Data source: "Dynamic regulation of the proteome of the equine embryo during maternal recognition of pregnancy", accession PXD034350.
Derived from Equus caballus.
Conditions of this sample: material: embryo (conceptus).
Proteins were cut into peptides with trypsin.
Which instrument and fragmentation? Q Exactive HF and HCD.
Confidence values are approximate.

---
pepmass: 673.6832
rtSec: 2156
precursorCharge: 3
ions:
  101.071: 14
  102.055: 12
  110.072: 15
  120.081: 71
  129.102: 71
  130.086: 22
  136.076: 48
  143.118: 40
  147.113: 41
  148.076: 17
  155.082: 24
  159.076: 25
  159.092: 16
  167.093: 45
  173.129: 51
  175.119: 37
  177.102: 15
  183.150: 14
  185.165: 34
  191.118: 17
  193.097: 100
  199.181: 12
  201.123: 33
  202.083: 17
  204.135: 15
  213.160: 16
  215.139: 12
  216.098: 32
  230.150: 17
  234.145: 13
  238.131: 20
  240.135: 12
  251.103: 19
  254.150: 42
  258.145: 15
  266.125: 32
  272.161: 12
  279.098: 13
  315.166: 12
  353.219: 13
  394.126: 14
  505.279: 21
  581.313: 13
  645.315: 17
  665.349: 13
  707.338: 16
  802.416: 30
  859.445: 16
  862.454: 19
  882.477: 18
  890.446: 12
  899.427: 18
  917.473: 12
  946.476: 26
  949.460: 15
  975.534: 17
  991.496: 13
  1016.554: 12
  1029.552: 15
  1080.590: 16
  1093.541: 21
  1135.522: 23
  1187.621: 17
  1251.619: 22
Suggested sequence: LSNTPGVVSAFSTIM[Oxidation]SVHR - 99%
Precursor mass error: +1.1 ppm
Backbone bonds with an ion: 9 of 18
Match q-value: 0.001
Protein's organism: Equus caballus
Measured neutral mass: 2018.028 Da
Residues whose order the peaks leave open: L1-S2, P5-V8, S9-A10, T13-I14, M15-H18
Interpreted peaks: 120.08 [immonium F], 173.13 [a2], 254.15 [int(PGV)], 175.12 [y1], 201.12 [b2], 802.42 [y15^2], 946.48 [y8], 1251.62 [y11], 1093.54 [y9], 882.48 [y8-CH4SO], 645.32 [y5], 1187.62 [y11-CH4SO], 859.45 [y7], 1029.55 [y9-CH4SO], 258.15 [int(VSA)], 110.07 [immonium H], 353.22 [int(PGVV)], 581.31 [y5-CH4SO], 240.14 [int(VSA-H2O)], 315.17 [b3]